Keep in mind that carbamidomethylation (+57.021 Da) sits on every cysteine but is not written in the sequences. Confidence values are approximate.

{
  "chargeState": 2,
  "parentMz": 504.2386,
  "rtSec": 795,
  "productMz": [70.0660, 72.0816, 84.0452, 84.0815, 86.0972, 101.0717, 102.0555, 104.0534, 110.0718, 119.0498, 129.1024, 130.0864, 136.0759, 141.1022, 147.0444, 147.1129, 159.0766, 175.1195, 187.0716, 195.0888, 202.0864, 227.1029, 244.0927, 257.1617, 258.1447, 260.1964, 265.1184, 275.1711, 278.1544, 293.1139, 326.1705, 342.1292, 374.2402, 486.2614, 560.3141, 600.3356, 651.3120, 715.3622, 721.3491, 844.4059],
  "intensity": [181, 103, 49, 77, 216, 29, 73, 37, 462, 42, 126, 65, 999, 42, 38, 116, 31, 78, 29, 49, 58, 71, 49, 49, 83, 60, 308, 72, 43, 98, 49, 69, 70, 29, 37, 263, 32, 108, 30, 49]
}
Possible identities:
  YEDPEVQK (prob. 0.99)
Modifications: none; Elemental formula: C44H66N10O17; Monoisotopic mass: 1006.4607 Da; Precursor mass error: +1.9 ppm; Cleavages seen: 6 of 7; Measured neutral mass: 1006.463 Da; Order not shown by the fragments: P4-E5
Annotated peaks:
y1 +K: 147.1129
y2 +Q: 275.1711
y3 +V: 374.2402
y5 +PE: 600.3356
y6 +D: 715.3622
y7 +E: 844.4059
b2 +YE: 293.1139
y1-H2O: 129.1024
y1-NH3: 130.0864
y2-H2O: 257.1617
y2-NH3: 258.1447
y4-NH3: 486.2614
a2: 265.1184
internal PE: 227.1029
internal PEV: 326.1705
internal EDP: 342.1292
immonium P: 70.0660
immonium V: 72.0816
immonium E-H2O: 84.0452
immonium K-NH3: 84.0815
immonium Q: 101.0717
immonium E: 102.0555
immonium Y: 136.0759

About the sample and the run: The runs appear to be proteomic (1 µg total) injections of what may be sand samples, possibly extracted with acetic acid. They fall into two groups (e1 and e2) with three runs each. The sample was digested using trypsin. Peptides were fragmented with HCD.